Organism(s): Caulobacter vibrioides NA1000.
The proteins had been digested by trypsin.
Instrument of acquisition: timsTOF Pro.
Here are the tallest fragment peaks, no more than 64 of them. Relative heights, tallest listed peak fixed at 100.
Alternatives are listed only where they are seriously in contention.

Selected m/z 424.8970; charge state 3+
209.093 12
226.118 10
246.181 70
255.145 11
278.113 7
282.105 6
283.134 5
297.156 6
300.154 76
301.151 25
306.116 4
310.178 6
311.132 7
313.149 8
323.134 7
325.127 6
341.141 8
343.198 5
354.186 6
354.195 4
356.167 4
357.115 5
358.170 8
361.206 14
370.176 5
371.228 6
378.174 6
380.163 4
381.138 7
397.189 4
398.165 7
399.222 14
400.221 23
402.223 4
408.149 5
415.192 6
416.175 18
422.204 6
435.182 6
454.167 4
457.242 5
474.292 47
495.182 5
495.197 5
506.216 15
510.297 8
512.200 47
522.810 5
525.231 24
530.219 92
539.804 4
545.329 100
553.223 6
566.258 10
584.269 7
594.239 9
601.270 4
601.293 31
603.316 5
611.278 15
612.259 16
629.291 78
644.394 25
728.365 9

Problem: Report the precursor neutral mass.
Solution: Evaluating 3 × (m/z − 1.00728) gives 1271.669 Da.

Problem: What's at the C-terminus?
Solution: Lysine [K].

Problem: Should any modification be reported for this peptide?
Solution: Nope.

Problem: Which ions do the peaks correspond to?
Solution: 246.181 y2, 361.206 y3, 474.292 y4, 545.329 y5, 644.394 y6, 358.170 b3, 415.192 b4, 530.219 b5, 629.291 b6, 728.365 b7, 343.198 y3-H2O, 341.141 b3-NH3, 397.189 b4-H2O, 398.165 b4-NH3, 512.200 b5-H2O, 611.278 b6-H2O, 612.259 b6-NH3, 356.167 b7-NH3^2, 601.293 a6, 300.154 internal-ALD, 301.151 internal-DKG, 399.222 internal-VALD, 400.221 internal-KGDV, 416.175 internal-DKGD

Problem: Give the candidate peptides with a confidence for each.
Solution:
1. NDKGDVVALDVK - 99%

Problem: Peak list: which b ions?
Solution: b3, b4, b5, b6 and b7.